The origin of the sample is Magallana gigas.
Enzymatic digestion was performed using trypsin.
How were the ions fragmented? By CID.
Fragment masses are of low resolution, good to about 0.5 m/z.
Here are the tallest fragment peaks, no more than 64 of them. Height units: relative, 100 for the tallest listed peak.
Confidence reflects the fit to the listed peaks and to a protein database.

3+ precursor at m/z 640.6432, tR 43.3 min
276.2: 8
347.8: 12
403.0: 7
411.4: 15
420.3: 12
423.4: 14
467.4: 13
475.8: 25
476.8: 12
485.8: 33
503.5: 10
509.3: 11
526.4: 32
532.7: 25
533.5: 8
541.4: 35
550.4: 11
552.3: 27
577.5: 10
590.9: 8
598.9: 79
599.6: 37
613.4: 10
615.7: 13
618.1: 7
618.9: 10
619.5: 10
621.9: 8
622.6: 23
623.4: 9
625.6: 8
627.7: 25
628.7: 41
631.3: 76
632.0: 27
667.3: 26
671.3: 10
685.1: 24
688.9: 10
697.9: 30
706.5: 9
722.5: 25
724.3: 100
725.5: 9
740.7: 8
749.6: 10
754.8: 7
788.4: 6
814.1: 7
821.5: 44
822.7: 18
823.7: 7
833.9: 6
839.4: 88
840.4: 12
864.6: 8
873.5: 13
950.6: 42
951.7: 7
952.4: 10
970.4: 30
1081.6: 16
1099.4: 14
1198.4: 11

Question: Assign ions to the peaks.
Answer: 276.2 y2 +TR, 423.4 y3 +M(ox), 552.3 y4 +E, 667.3 y5 +D, 724.3 y6 +G, 839.4 y7 +D, 420.3 y7^2, 970.4 y8 +M, 485.8 y8^2, 1099.4 y9 +E, 550.4 y9^2, 1198.4 y10 +V, 599.6 y10^2, 697.9 y12^2 +PV, 754.8 y13^2 +N, 526.4 b5, 722.5 b7 +PV, 821.5 b8 +V, 411.4 b8^2, 950.6 b9 +E, 475.8 b9^2, 1081.6 b10 +M, 541.4 b10^2, 598.9 b11^2 +D, 627.7 b12^2 +G, 685.1 b13^2 +D, 749.6 b14^2 +E, 873.5 b16^2 +M(ox)T, 688.9 y12-18^2, 509.3 b5-17, 814.1 b15-18^2, 864.6 b16-18^2, 822.7 b8 M+1, 840.4 y7 M+1, 951.7 b9 M+1

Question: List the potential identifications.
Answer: IKVANPVVEMDGDEM(ox)TR, very high, 99%

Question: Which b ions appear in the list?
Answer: b5, b7, b8, b9, b10, b11, b12, b13, b14 and b16.

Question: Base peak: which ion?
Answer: m/z 724.3, ion y6, the last 6 residues (GDEMTR), charge 1+.

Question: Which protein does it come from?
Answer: Isocitrate dehydrogenase [NADP] (Q5QGY7), residues 46 to 62 (not unique: other genes encoding it, 3).

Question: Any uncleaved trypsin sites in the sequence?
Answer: It contains 1, located after K2.